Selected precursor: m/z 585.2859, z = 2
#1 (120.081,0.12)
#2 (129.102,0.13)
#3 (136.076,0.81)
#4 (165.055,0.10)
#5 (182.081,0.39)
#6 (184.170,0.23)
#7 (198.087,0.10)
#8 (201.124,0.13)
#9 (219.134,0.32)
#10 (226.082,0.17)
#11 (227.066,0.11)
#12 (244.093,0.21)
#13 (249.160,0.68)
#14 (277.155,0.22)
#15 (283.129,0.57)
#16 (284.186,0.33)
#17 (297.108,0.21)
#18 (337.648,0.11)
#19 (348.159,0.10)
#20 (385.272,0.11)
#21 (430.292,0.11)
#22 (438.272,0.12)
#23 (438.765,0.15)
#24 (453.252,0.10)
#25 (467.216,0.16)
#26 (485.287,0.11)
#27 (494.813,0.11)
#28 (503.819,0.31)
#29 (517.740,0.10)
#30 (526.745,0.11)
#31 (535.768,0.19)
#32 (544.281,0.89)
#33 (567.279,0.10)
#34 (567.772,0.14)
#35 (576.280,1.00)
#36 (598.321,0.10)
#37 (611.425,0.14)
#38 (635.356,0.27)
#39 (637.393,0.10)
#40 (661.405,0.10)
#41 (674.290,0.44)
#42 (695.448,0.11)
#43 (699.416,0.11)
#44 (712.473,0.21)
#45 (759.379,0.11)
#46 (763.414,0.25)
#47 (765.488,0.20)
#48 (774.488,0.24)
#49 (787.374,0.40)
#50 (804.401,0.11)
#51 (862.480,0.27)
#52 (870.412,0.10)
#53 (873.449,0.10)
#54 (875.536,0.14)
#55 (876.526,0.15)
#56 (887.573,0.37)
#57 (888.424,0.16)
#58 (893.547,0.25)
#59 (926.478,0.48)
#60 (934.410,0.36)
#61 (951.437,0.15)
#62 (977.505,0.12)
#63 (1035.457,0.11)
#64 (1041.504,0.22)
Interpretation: QDYQRLM(+15.99)TV [99%]
Formula: C49H80N14O17S
Monoisotopic mass: 1168.5547 Da
Explained intensity: 45%
Cleavages seen: 7 of 8
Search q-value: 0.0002
Protein: DENN domain-containing protein 5B (DENND5B, Q6ZUT9)
Position in protein: 301-309
Peak assignments: 219.134 (y2+ +TV); 635.356 (y5+ +RLM(+15.99)); 763.414 (y6+ +Q); 926.478 (y7+ +Y); 1041.504 (y8+ +D); 244.093 (b2+ +QD); 804.401 (b6+); 951.437 (b7+ +M(+15.99)); 526.745 (b8++ +T); 201.124 (y2-H2O+); 348.159 (y3-H2O+); 699.416 (y6-CH4SO+); 862.480 (y7-CH4SO+); 977.505 (y8-CH4SO+); 226.082 (b2-H2O+); 227.066 (b2-NH3+); 674.290 (b5-NH3+); 337.648 (b5-NH3++); 787.374 (b6-NH3+); 934.410 (b7-NH3+); 467.216 (b7-H2O++); 1035.457 (b8-NH3+); 517.740 (b8-H2O++); 576.280 (precursor-H2O++); 136.076 (Imm-Y)
Likely also present: YLQKKIITY [z=2] - 182.081 (y1+); 277.155 (b2+); 283.129 (y2+); 637.393 (y5+); 661.405 (b5+); 765.488 (y6+); 774.488 (b6+); 887.573 (b7+); 893.547 (y7+)

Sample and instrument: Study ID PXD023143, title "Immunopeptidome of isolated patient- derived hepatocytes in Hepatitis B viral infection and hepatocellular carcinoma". This one is from Homo sapiens. Conditions of this sample: extract: HLA-I bound peptides (immunoprecipitation). Sample preparation did not include digestion with a protease. Fragmentation: HCD; instrument: Orbitrap Fusion Lumos.